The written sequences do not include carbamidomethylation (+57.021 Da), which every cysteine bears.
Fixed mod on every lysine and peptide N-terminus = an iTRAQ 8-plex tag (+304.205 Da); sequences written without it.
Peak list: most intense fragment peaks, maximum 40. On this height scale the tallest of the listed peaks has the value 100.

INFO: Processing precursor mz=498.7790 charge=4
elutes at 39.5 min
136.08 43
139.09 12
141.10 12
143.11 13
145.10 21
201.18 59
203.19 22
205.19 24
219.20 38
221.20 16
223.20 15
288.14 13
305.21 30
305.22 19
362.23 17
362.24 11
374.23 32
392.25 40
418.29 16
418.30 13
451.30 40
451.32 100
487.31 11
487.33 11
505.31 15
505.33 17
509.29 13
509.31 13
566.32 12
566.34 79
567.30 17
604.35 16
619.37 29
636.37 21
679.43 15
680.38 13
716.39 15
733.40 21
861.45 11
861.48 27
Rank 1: SLNNQFASFIDK - 99%
Mods: only the fixed ones
Chemical formula: C76[13C]14H142N22[15N]2O26
Monoisotopic mass: 1991.0937 Da
Error: -3.4 ppm
Explained intensity: 41%
Marked peaks:
305.21  intact tag
392.25  b1
451.32  y1
487.33  b2-18
505.33  b2
566.32  y7^2+
566.34  y2
619.37  b3
679.43  y3
716.39  b4-17
733.40  b4
861.48  b5

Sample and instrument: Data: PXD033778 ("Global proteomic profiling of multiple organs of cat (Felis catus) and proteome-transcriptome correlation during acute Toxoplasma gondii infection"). Sample species: Felis catus. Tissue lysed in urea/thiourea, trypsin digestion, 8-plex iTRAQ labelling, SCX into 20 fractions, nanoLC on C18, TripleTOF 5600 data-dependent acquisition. Conditions of this sample: time: 7 days post-infection. For digestion, trypsin was used. Tandem mass spectra were obtained on TripleTOF 5600.